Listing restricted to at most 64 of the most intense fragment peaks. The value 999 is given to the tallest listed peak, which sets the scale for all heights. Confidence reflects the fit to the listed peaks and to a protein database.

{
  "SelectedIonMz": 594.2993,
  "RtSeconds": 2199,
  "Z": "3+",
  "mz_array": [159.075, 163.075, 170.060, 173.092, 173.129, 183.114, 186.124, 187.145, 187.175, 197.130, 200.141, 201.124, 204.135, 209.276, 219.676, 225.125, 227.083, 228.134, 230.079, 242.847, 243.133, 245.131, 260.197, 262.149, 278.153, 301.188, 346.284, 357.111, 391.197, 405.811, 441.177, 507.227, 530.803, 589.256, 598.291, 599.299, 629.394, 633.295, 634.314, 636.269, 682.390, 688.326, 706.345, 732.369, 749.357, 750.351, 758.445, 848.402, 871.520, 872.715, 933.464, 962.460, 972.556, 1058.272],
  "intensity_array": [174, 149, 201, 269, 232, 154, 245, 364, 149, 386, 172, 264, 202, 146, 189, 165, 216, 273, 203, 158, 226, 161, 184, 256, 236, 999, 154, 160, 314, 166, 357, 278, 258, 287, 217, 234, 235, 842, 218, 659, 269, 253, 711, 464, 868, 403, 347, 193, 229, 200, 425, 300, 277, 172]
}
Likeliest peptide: KFDESVINVLENDMK (prob. 0.99)
Modifications: none; Matched intensity: 29%; Bond coverage: 8 of 14; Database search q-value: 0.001; Neutral mass: 1779.876 Da; Residues whose order the peaks leave open: K1-D3, E4-V6, N12-D13, M14-K15
Fragment matches: y(2)+ (278.153); y(4)+ (507.227); y(5)+ (636.269); y(6)+ (749.357); y(7)+ (848.402); y(8)+ (962.460); b(3)+ (391.197); b(6)+ (706.345); b(8)+ (933.464); b(5)-H2O+ (589.256); b(6)-H2O+ (688.326)

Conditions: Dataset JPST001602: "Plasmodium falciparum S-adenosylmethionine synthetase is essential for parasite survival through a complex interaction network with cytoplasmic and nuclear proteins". Conditions of this sample: organism: Plasmodium falciparum; strain: NF54; extract: streptavidin pull-down of biotinylated proteins; method: nanoLC-MS/MS Orbitrap Exploris 480 DDA positive mode. The proteins had been digested by trypsin. Fragmentation mode: HCD.